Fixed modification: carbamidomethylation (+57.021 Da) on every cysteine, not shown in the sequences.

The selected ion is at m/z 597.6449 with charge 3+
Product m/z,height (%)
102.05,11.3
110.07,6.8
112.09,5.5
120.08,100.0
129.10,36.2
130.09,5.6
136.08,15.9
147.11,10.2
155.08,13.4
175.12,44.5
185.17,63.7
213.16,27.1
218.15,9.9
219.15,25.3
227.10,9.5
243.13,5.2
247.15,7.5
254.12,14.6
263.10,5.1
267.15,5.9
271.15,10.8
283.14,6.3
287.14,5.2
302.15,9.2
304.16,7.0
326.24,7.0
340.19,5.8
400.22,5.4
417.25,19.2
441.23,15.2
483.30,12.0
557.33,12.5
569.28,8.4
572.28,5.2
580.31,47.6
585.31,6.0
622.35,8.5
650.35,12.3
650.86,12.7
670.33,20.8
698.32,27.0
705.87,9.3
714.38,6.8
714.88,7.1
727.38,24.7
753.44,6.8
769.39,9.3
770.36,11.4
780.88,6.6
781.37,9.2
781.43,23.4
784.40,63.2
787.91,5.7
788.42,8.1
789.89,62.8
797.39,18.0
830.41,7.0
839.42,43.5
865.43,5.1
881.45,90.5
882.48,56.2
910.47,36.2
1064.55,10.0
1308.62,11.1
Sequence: IVNRPSNEPGFYLER [very strong]
Molecular formula: C80H123N23O24; Monoisotopic mass: 1789.9111 Da; Mass error: +1.0 ppm; Backbone bonds with an ion: 11 of 14; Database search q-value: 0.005; Protein: Multifunctional fusion protein (rbcS, A0T0E2); Protein positions: 99-113; Taxon: Phaeodactylum tricornutum; Neutral mass: 1789.913 Da; Specificity: one end was not made by the enzyme
Peak labels: [(175.12, "y1"), (304.16, "y2"), (417.25, "y3"), (580.31, "y4"), (727.38, "y5"), (784.40, "y6"), (881.45, "y7"), (441.23, "y7++"), (1308.62, "y11"), (789.89, "y13++"), (839.42, "y14++"), (213.16, "b2"), (483.30, "b4"), (781.43, "b7"), (910.47, "b8"), (1064.55, "b10"), (287.14, "y2-NH3"), (400.22, "y3-NH3"), (780.88, "y13-H2O++"), (781.37, "y13-NH3++"), (830.41, "y14-H2O++"), (185.17, "a2"), (753.44, "a7"), (882.48, "a8"), (155.08, "int(PG)"), (227.10, "int(EP)"), (243.13, "int(LE)"), (271.15, "int(NR)"), (302.15, "int(PGF)"), (102.05, "immonium E"), (112.09, "immonium R-NH3"), (120.08, "immonium F"), (136.08, "immonium Y")]

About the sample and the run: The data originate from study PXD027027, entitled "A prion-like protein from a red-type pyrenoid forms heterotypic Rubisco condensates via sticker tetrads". organism=Phaeodactylum tricornutum CCAP 1055/1. Conditions of this sample: strain: CCAP 1055/1; material: cells, soluble lysate fraction; extract: anti-Rubisco co-immunoprecipitation; treatment: DSP crosslinking. The proteins were cleaved with trypsin. Acquisition details: instrument Q Exactive, fragmentation HCD.